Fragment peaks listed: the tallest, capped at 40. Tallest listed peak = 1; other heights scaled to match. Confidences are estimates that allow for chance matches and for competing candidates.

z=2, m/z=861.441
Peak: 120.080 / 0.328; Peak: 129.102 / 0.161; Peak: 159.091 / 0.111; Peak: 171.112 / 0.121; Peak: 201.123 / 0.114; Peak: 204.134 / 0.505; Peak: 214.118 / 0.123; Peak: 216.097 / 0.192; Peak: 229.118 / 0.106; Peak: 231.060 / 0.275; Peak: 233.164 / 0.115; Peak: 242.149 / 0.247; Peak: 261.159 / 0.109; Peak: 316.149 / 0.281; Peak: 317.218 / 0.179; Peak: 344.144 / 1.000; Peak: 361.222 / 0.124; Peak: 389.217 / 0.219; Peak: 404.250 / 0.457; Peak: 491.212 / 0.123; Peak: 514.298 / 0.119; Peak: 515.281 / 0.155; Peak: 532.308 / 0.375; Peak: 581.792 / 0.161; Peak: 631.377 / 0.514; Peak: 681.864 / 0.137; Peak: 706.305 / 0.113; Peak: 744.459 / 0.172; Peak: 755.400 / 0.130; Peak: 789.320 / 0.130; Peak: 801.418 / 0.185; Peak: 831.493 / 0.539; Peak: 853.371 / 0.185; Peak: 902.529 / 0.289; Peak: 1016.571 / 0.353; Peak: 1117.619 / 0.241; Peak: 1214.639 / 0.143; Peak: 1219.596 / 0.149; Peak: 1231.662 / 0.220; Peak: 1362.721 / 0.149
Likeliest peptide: DDLFNTNASIVQSIGK
Confidence in the match: high
Elemental formula: C74H120N20O27; Calculated mass: 1720.8632 Da; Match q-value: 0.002; Observed mass: 1720.867 Da; Order taken from the database: G15-K16
Ions assigned: 120.080 is F immonium; 129.102 is y1-H2O; 171.112 is internal IG; 201.123 is internal SI; 204.134 is y2; 216.097 is internal NT; 229.118 is internal DL; 231.060 is b2; 233.164 is internal LF-CO; 261.159 is internal LF; 316.149 is a3; 317.218 is y3; 344.144 is b3; 404.250 is y4; 491.212 is b4; 514.298 is y5-H2O; 515.281 is y5-NH3; 532.308 is y5; 631.377 is y6; 706.305 is b6; 744.459 is y7; 831.493 is y8; 902.529 is y9; 1016.571 is y10; 1117.619 is y11; 1214.639 is y12-NH3; 1231.662 is y12

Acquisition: Sample conditions: organism: Aurantiochytrium limacinum; strain: ATCC MYA-1381. Protease for the digest: trypsin. The instrument in this experiment was Orbitrap Fusion Lumos; ions were fragmented by HCD.